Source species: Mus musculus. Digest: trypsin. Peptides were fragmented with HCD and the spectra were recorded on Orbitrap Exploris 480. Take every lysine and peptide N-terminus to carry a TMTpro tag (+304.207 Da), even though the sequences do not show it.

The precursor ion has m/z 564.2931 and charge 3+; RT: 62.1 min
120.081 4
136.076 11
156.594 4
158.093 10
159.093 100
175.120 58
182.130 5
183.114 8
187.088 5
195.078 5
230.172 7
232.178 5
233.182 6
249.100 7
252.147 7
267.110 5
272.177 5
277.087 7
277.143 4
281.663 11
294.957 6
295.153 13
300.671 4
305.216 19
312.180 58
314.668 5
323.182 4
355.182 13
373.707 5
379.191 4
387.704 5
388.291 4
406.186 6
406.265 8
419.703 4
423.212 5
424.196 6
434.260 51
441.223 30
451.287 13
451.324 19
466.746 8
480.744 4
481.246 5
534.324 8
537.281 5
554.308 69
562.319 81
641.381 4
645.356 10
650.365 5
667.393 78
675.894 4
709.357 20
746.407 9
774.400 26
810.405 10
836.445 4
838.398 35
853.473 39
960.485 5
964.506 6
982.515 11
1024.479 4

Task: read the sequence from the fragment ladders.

The precursor appears at m/z 564.2931 with charge 3+; its neutral mass is 1689.857 Da.

Reading the y ions from the C-terminus, with water plus a proton (19.018) as the start:
y1 175.120: +156.102 = R
y2 312.180: +137.060 = H
y3 441.223: +129.043 = E
y4 554.308: +113.085 = L/I
y5 667.393: +113.085 = L/I
y6 853.473: +186.080 = W
y7 982.515: +129.042 = E
Last y ion to MH+: 708.35 = residues not identified by this step

b ions, from the N-terminus, starting at a proton (1.007):
b1 434.260: +433.253 = E with the terminal +304.21
b2 562.319: +128.059 = Q
b3 709.357: +147.038 = M(+15.99)
b4 838.398: +129.041 = E
b5 1024.479: +186.081 = W

The matched sequence, EQM[Oxidation]EWLIEHR, has a theoretical mass of 1689.847 Da. The masses do not tell L from I, so that choice is not read from the ladders.

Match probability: 0.99
Fragment matches: 175.120 y1 +R; 312.180 y2 +H; 156.594 y2^2; 441.223 y3 +E; 554.308 y4 +I; 667.393 y5 +L; 853.473 y6 +W; 982.515 y7 +E; 434.260 b1 +E; 562.319 b2 +Q; 709.357 b3 +M[Oxidation]; 838.398 b4 +E; 1024.479 b5 +W; 158.093 y1-NH3; 295.153 y2-NH3; 423.212 y3-H2O; 424.196 y3-NH3; 537.281 y4-NH3; 650.365 y5-NH3; 836.445 y6-NH3; 964.506 y7-H2O; 645.356 b3-CH4SO; 774.400 b4-CH4SO; 960.485 b5-CH4SO; 406.265 a1; 534.324 a2; 810.405 a4; 249.100 int(EH-H2O); 267.110 int(EH); 277.087 int(M[Oxidation]E); 159.093 Imm-W; 305.216 cleaved tag